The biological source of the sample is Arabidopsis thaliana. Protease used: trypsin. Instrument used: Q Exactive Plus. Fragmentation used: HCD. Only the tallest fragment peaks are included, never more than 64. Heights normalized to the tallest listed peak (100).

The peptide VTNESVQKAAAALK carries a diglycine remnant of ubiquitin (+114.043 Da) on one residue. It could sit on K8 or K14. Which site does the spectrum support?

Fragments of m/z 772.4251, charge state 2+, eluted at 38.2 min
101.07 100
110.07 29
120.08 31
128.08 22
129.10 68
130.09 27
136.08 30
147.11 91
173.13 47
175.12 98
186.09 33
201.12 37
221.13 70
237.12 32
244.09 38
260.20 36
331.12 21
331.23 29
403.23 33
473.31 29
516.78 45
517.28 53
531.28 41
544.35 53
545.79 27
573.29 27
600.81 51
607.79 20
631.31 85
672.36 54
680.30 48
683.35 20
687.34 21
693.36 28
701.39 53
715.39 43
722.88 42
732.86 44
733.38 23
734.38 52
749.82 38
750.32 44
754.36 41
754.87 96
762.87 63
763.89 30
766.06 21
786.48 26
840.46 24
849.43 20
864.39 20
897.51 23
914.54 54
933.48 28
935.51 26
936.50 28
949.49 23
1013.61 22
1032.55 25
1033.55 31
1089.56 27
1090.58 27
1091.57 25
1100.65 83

site: K8 | peptide: VTNESVQK(gg)AAAALK. A modification at K8 accounts for y(1) at 147.11, y(2) at 260.20 and y(6) at 544.35, whereas one at K14 does not.

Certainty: 99%
Marked peaks: 147.11 y(1), 260.20 y(2), 331.23 y(3), 473.31 y(5), 544.35 y(6), 786.48 y(7), 914.54 y(8), 1013.61 y(9), 1100.65 y(10), 672.36 y(12)^2, 201.12 b(2), 129.10 y(1)-18, 130.09 y(1)-17, 173.13 a(2), 331.12 internal NES, 101.07 immonium Q